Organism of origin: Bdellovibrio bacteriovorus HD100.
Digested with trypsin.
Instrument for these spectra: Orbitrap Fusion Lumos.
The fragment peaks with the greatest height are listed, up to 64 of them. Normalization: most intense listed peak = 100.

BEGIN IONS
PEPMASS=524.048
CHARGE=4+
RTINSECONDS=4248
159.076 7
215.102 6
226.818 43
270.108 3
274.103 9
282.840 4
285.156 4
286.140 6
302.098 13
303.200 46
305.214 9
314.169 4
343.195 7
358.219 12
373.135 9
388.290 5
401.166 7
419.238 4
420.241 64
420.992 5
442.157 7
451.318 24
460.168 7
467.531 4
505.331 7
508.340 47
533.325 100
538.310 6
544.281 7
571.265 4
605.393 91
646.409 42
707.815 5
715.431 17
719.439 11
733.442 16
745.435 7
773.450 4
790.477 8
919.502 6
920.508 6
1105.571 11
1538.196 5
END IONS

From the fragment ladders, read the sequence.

The precursor ion at m/z 524.048 carries charge 4+, so its neutral mass is 2092.163 Da.

y ions in order from the C-terminus, measured from water plus a proton (19.018):
y1 451.318: +432.300 = K(+304.21)
y2 508.340: +57.022 = G
y3 605.393: +97.053 = P
y4 719.439: +114.046 = N
y5 790.477: +71.038 = A
Beyond the last y ion, up to the whole peptide (MH+): 1302.69 = a stretch that the mass alone does not identify

b series, read from the N-terminus, starting from a proton (1.007):
b1 420.241: +419.234 = D with the terminal +304.21
b2 533.325: +113.084 = L/I
b3 646.409: +113.084 = L/I
b4 733.442: +87.033 = S
b 919.502: +186.060 = a gap consistent with W, or A + D, or E + G
b 1105.571: +186.069 = a gap consistent with W, or A + D, or E + G

Between the cleavages of b 1105.571 and y 790.477, by the precursor mass: 198.13 = a gap consistent with V + V

These steps get as far as [+304.2071]-DLLS<gap 186.060><gap 186.069><gap 198.13>ANPGK[+304.2071], leaving the gaps open. L stands for leucine or isoleucine, which have the same mass.

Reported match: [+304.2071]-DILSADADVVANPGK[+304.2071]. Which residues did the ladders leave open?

186.060: AD, 186.064 by calculation
186.069: AD, 186.064 by calculation
198.13: VV, 198.137 by calculation
The whole peptide comes to 2092.166 Da, against 2092.163 measured.

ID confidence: very high
What each peak is:
451.318  y1
508.340  y2
605.393  y3
303.200  y3^2
719.439  y4
790.477  y5
419.238  y14^4
420.241  b1
533.325  b2
646.409  b3
733.442  b4
919.502  b6
1105.571  b8
773.450  y5-17
715.431  b4-18
505.331  a2
159.076  SA internal
215.102  DV internal
274.103  SAD internal
285.156  VAN internal
286.140  ADV internal
302.098  DAD internal
314.169  DVV internal
373.135  ADAD internal
401.166  DADV internal
305.214  cleaved tag
920.508  b6 iso1